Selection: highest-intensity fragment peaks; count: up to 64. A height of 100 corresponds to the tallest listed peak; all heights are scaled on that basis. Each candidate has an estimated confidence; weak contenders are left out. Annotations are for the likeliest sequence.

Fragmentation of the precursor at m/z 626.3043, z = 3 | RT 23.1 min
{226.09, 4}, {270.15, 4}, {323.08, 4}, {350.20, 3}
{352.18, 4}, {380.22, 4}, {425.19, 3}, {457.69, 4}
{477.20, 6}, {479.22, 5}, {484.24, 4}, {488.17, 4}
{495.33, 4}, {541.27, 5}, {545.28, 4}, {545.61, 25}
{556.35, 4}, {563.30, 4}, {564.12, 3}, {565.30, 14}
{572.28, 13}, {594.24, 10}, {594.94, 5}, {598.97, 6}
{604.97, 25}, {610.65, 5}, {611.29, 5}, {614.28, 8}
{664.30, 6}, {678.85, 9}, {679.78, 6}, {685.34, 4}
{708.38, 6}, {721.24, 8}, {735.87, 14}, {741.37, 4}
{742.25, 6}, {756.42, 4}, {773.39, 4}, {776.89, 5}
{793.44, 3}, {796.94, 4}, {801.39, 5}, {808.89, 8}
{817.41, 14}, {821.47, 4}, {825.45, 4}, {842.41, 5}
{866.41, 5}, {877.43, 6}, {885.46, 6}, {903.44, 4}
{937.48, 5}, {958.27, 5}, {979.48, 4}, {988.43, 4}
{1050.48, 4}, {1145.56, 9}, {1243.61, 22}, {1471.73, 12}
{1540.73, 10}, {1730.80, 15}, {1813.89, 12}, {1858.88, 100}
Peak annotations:
604.97: precursor-64^3
1243.61: y(10)
1730.80: y(14)-17
735.87: y(12)^2
817.41: y(13)^2
678.85: y(11)^2
808.89: y(13)-17^2
885.46: y(7)
821.47: y(7)-64
226.09: b(2)-18
Peptide candidates:
- ENYNLDKDIAEHLM[Oxidation]R: 0.90
Modifications: oxidation on M14 | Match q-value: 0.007 | Order not shown by the fragments: E1-N2, D6-D8, I9-R15

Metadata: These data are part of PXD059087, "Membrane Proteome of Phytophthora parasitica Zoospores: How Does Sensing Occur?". The sample is from Phytophthora nicotianae. Conditions of this sample: material: zoospore flagella membrane fraction; time: zoospore stage; medium: V8 liquid medium, then 2% water agar for 7 days, zoospores released in water; extract: membrane-enriched (Mem-PER), SDS-PAGE gel band in-gel tryptic digest. Proteolysis: trypsin. Instrument | timsTOF Pro.